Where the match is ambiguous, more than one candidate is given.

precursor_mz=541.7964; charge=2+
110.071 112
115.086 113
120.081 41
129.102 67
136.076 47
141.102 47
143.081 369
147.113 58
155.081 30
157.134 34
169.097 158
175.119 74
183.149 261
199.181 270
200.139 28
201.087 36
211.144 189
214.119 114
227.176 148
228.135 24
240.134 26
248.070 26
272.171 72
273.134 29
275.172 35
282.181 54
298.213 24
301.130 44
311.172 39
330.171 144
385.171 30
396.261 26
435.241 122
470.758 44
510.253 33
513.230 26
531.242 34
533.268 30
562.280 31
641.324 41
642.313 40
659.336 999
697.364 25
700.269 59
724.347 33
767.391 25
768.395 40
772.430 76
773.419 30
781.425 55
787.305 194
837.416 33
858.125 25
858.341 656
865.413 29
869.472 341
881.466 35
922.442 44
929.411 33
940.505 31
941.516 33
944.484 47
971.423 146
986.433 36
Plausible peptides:
1. AAAPLPGTEQK	confident
Mods: none | Calculated monoisotopic mass: 1081.5768 Da | Precursor error: +1.4 ppm | Intensity explained: 56% | Bond coverage: 7 of 10 | Protein: Calpastatin (Cast, P51125) | Protein positions: 631-641 | Measured neutral mass: 1081.578 Da | Peptide ends: one end was not made by the enzyme | Order taken from the database: G7-E9
Assigned peaks:
147.113: y1 +K
275.172: y2 +Q
562.280: y5 +GTE
659.336: y6 +P
330.171: y6(2+)
869.472: y8 +PL
435.241: y8(2+)
940.505: y9 +A
470.758: y9(2+)
143.081: b2 +AA
214.119: b3 +A
311.172: b4 +P
129.102: y1-18
273.134: y5-17(2+)
641.324: y6-18
642.313: y6-17
115.086: a2
141.102: AP-28 internal
155.081: PG internal
169.097: AP internal
183.149: PL-28 internal
211.144: PL internal
240.134: AAP internal
282.181: APL internal
385.171: PGTE internal
513.230: PGTEQ internal
941.516: y9 iso1

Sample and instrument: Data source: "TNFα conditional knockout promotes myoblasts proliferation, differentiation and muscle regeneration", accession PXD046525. Taxonomy: Mus musculus. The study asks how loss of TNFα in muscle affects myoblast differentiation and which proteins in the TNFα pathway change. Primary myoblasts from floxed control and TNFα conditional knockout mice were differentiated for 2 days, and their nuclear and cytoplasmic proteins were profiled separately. Sample conditions: material: primary myoblasts; genotype: floxed control (Tnf flox); time: 2 days differentiation; extract: cytoplasmic protein fraction. The proteins underwent trypsin digestion. Instrument: Orbitrap Exploris 480; fragmentation: HCD.